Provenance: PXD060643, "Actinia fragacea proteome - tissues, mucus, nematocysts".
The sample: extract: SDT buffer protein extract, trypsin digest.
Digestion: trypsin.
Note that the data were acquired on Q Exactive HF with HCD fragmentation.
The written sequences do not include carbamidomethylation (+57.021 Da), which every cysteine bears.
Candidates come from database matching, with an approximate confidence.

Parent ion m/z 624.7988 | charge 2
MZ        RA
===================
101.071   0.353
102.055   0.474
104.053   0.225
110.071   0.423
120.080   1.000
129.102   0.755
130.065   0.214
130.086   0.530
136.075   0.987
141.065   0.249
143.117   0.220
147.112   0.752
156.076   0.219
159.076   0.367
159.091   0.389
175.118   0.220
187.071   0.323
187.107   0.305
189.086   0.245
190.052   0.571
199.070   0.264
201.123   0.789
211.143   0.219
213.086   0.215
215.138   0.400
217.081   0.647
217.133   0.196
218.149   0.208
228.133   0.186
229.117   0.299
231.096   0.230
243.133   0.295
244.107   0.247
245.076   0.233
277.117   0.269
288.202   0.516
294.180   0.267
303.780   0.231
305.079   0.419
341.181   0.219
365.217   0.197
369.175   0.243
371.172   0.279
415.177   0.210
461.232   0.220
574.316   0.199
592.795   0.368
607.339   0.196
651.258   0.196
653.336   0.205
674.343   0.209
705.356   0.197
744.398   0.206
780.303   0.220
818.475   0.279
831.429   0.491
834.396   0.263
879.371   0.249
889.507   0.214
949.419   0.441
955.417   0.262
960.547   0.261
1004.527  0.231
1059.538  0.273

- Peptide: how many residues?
  10 residues long.

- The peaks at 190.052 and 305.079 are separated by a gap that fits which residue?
  The match is aspartate (D): gap 115.027, residue mass 115.027.

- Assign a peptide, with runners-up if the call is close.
  [Acetyl]-M[Oxidation]DLSHIEAFK
Est. probability: 99%
Close rivals: nothing close

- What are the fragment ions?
  * 102.055 = imm(E)
* 104.053 = imm(M)
* 110.071 = imm(H)
* 120.080 = imm(F)
* 129.102 = y1-H2O
* 130.086 = y1-NH3
* 147.112 = y1
* 190.052 = b1
* 294.180 = y2
* 305.079 = b2
* 365.217 = y3
* 592.795 = p-CH4SO²⁺
* 607.339 = y5
* 744.398 = y6
* 831.429 = y7
* 955.417 = b8
* 1059.538 = y9

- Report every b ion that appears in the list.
  b1, b2 and b8.

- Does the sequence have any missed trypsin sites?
  Missed cleavages: none.